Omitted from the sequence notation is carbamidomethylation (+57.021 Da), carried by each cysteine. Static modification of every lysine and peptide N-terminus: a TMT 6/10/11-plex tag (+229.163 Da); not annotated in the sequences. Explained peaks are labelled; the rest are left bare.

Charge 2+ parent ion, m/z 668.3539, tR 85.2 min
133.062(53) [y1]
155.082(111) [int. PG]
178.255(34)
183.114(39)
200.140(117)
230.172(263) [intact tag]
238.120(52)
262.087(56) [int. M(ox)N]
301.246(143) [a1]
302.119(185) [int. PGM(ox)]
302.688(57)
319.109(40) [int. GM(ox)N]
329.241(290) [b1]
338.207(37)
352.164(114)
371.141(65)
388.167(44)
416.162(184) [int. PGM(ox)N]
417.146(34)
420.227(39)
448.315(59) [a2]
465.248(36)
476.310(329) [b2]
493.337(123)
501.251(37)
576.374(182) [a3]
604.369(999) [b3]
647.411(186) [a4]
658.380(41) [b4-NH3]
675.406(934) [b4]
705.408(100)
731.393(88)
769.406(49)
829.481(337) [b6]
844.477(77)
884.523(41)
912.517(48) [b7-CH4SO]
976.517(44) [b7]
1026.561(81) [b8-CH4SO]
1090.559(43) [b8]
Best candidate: VFQAPGM(ox)NIN
Estimated probability: 95%
PTMs: oxidation on M7 | Theoretical neutral mass: 1334.6856 Da | Share of listed intensity explained: 80% | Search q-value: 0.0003

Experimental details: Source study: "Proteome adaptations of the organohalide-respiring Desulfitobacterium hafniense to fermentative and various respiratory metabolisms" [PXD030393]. Source species: Desulfitobacterium hafniense DCB-2. Sample conditions: strain: DCB-2; material: cells; extract: OFF-Gel peptide fraction; fraction: 07. The protease used was trypsin. Spectra from Orbitrap Fusion Lumos, fragmentation method HCD.